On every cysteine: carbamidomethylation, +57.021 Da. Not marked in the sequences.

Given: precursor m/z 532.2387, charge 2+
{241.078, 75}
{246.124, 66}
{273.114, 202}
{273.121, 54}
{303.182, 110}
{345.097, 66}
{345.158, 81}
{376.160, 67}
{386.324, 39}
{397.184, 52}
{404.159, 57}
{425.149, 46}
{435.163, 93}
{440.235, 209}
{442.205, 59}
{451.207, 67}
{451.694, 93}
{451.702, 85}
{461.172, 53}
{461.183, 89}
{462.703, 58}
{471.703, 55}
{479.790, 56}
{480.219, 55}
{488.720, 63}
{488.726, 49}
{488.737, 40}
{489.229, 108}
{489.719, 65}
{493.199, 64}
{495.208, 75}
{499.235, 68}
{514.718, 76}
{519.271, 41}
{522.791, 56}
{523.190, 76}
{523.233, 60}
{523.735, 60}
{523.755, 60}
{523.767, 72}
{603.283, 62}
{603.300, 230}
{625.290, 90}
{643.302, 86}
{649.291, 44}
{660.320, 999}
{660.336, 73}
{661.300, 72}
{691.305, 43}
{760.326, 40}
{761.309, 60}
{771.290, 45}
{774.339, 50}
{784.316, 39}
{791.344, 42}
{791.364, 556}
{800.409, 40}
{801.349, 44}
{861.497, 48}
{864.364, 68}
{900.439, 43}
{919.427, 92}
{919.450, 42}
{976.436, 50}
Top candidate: SGQMGYHQR
Estimated confidence: secure
Monoisotopic mass: 1062.4665 Da | Precursor mass error: -3.4 ppm | Bonds covered: 7 of 8 | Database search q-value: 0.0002 | Organism: Candidatus Lokiarchaeum | Observed mass: 1062.463 Da
Peak annotations:
  303.18 y2+
  440.24 y3+
  603.30 y4+
  660.32 y5+
  791.36 y6+
  919.43 y7+
  976.44 y8+
  488.73 y8++
  273.12 b3+
  404.16 b4+
  461.18 b5+
  761.31 b7+
  643.30 y5-NH3+
  774.34 y6-NH3+
  451.70 y7-NH3++
  480.22 y8-NH3++
  523.23 prec-H2O++
  523.74 prec-NH3++

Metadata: The sample was sourced from Candidatus Lokiarchaeum ossiferum. Conditions of this sample: material: formaldehyde-crosslinked cell lysate; treatment: IgG beads (control); extract: immunoprecipitation, on-bead digest. Protease for the digest: trypsin. The mass spectrometer was timsTOF HT.